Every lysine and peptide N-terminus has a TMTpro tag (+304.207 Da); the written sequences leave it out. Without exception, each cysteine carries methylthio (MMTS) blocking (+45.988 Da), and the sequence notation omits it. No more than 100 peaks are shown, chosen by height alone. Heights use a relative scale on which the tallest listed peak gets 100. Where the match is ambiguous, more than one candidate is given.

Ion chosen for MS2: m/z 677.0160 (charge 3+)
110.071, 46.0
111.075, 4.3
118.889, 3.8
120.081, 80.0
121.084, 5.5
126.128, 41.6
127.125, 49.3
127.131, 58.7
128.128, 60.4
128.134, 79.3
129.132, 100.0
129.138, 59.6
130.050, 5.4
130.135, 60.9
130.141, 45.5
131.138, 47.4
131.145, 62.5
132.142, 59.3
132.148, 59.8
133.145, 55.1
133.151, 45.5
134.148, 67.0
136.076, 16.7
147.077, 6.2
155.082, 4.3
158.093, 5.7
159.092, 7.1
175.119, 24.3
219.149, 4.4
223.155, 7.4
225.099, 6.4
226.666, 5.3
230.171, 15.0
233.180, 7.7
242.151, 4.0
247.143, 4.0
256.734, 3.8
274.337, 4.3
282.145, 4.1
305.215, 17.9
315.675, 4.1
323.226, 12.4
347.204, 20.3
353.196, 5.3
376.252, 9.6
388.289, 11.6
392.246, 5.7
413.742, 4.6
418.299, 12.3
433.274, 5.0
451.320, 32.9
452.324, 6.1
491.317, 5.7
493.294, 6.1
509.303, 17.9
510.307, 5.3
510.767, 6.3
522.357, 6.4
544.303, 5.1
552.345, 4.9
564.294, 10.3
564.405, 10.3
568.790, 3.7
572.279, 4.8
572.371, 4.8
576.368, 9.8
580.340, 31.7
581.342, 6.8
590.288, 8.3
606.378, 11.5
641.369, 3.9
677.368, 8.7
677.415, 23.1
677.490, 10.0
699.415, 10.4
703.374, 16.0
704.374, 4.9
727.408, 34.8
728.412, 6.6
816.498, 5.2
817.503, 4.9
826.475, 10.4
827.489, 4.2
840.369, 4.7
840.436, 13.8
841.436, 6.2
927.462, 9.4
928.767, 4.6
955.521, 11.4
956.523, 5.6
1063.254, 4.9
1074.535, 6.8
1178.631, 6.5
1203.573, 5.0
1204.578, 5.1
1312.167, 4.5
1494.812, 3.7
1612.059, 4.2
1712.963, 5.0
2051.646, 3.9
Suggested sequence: GFAFVEFSHLQDATR
Certainty: firm
Runners-up: none close
Molecular formula: C87[13C]7H138N22[15N]2O26 | Calculated mass: 2028.0390 Da | Error: -6.3 ppm | Bonds covered: 11 of 14 | Protein match: RNA-binding protein 10 (RBM10, P98175) | Organism: Homo sapiens
Peak assignments: y1 = 175.119, y3 = 347.204, y5 = 590.288, y6 = 703.374, y7 = 840.436, y8 = 927.462, y9 = 1074.535, y10 = 1203.573, b2 = 509.303, b3 = 580.340, b4 = 727.408, b5 = 826.475, b6 = 955.521, y1-NH3 = 158.093, y5-H2O = 572.279, a3 = 552.345, a4 = 699.415, internal FV-CO = 219.149, internal SH = 225.099, internal LQ = 242.151, internal FV = 247.143, immonium H = 110.071, immonium F = 120.081, intact tag = 305.215, reporter = 126.128, reporter = 127.125, reporter = 127.131, reporter = 128.128, reporter = 128.134, reporter = 129.132, reporter = 129.138, reporter = 130.135, reporter = 130.141, reporter = 131.138, reporter = 131.145, reporter = 132.142, reporter = 132.148, reporter = 133.145, reporter = 133.151, reporter = 134.148, immonium H isotope = 111.075, immonium F isotope = 121.084, b2 isotope = 510.307, b3 isotope = 581.342, y6 isotope = 704.374, b4 isotope = 728.412, y7 isotope = 841.436, b6 isotope = 956.523, y10 isotope = 1204.578

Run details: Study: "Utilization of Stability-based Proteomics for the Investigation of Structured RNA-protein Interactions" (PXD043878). Sample: Homo sapiens. Experimental condition: strain: LNCaP; material: nuclear lysate. Proteolytic enzyme: trypsin. Instrument used: Orbitrap Exploris 480. Fragmentation used: HCD.